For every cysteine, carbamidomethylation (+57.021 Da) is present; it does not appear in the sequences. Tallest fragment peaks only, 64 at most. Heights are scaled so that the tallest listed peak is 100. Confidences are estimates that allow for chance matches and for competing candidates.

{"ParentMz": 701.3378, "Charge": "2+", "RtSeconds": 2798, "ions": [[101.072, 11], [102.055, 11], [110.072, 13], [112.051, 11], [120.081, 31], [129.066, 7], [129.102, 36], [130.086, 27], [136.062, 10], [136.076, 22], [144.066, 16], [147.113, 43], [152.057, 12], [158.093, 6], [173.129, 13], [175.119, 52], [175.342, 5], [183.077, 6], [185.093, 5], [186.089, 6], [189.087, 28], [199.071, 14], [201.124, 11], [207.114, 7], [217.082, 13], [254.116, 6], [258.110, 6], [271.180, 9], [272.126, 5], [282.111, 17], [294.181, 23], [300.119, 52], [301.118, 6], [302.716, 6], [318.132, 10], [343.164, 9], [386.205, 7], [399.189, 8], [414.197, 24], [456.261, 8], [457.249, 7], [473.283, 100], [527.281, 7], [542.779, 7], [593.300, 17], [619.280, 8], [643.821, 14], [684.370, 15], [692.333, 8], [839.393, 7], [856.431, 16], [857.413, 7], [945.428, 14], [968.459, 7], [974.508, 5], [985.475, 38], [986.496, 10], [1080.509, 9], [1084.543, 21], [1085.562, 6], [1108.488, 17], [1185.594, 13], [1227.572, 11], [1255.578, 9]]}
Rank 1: DTTVENREYFK
Confidence in the match: 0.99
Modifications: none
Precursor mass error: +2.7 ppm
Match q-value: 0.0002
Protein match: Intermediate filament protein ifa-4 (ifa-4, P90900)
Protein positions: 264-274
Taxon: Caenorhabditis elegans
Annotation:
* 300.119 = b3-H2O
* 147.113 = y1
* 985.475 = y7
* 129.102 = y1-H2O
* 120.081 = immonium F
* 189.087 = a2
* 130.086 = y1-NH3
* 294.181 = y2
* 136.076 = immonium Y
* 1084.543 = y8
* 593.300 = y9(2+)
* 1108.488 = b9
* 856.431 = y6
* 643.821 = y10(2+)
* 945.428 = b8
* 199.071 = b2-H2O
* 217.082 = b2
* 1185.594 = y9
* 173.129 = internal TV-CO
* 102.055 = immonium E
* 201.124 = internal TV
* 318.132 = b3
* 343.164 = internal VEN
* 399.189 = b4-H2O
* 692.333 = prec-H2O(2+)
* 619.280 = b10-H2O(2+)
* 968.459 = y7-NH3
* 457.249 = y3
* 542.779 = y8(2+)

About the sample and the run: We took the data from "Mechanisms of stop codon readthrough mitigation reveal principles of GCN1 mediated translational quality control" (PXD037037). Organisms in this study: Caenorhabditis elegans and Homo sapiens. Cleavage enzyme: trypsin. Instrument: Q Exactive HF; fragmentation: HCD.